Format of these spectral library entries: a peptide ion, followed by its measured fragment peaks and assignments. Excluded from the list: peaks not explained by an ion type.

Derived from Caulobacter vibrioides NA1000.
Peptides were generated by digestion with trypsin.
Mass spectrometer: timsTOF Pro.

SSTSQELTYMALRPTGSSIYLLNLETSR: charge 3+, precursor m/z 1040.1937
• 491.208; 216 b5
• 492.241; 284 y4
• 602.246; 240 b6-H2O
• 620.253; 481 b6
• 715.318; 210 b7-H2O
• 719.369; 742 y6
• 733.337; 216 b7
• 834.383; 229 b8
• 979.441; 201 b9-H2O
• 996.049; 246 y18 2+
• 1034.187; 698 precursor-H2O 3+
• 1108.599; 353 y9
• 1143.100; 862 y20 2+
• 1314.690; 567 y23 2+
• 1468.711; 698 b13
• 1920.051; 392 y17
• 2122.133; 699 y19
• 2174.035; 207 b20
• 2270.098; 187 b21-NH3
• 2386.251; 1000 y21
• 2628.365; 597 y23
• 2843.473; 215 y25
• 2944.523; 444 y26
Match probability: 99%

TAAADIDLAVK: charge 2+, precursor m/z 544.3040
• 244.127; 88 b3
• 246.179; 49 y2
• 258.107; 82 internal AAD
• 300.153; 93 internal ADI
• 317.218; 143 y3
• 344.143; 117 internal DID
• 371.194; 55 internal AADI
• 415.181; 144 internal ADID
• 430.196; 56 b5
• 430.302; 239 y4
• 457.230; 112 internal DIDL
• 658.411; 344 y6
• 773.440; 678 y7
• 844.476; 798 y8
• 915.513; 1000 y9
• 986.555; 58 y10
Match probability: 99%

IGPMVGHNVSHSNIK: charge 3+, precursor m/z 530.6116
• 294.155; 32 internal VGH
• 461.269; 58 y4
• 522.253; 59 internal PMVGH
• 587.801; 54 y11-NH3 2+
• 596.316; 169 y11 2+
• 596.817; 203 y11 2+ iso1
• 598.333; 117 y5
• 636.296; 43 internal PMVGHN
• 665.821; 55 b13 2+
• 685.361; 216 y6
• 729.872; 66 y14-H2O 2+
• 784.429; 82 y7
• 898.477; 175 y8
• 1035.531; 93 y9
• 1092.557; 367 y10
• 1322.663; 342 y12
• 1419.719; 1000 y13
• 1458.723; 110 y14-H2O
• 1476.738; 957 y14
Match probability: 99%

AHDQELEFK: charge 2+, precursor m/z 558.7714
• 209.103; 87 b2
• 244.091; 51 internal DQ
• 276.169; 60 y2-H2O
• 294.180; 317 y2
• 306.120; 49 b3-H2O
• 324.130; 186 b3
• 373.135; 168 internal DQE
• 405.214; 160 y3-H2O
• 423.224; 114 y3
• 452.190; 179 b4
• 486.220; 123 internal DQEL
• 510.192; 108 internal HDQE
• 536.310; 123 y4
• 549.767; 66 precursor-H2O 2+
• 550.255; 62 precursor-NH3 2+
• 553.239; 65 a5
• 563.221; 60 b5-H2O
• 564.204; 54 b5-NH3
• 581.231; 355 b5
• 665.351; 118 y5
• 666.318; 85 a6
• 694.315; 228 b6
• 793.408; 186 y6
• 806.336; 51 b7-NH3
• 823.358; 274 b7
• 908.436; 635 y7
• 970.428; 59 b8
• 1027.484; 71 y8-H2O
• 1045.496; 853 y8
• 1116.534; 1000 precursor
Match probability: 99%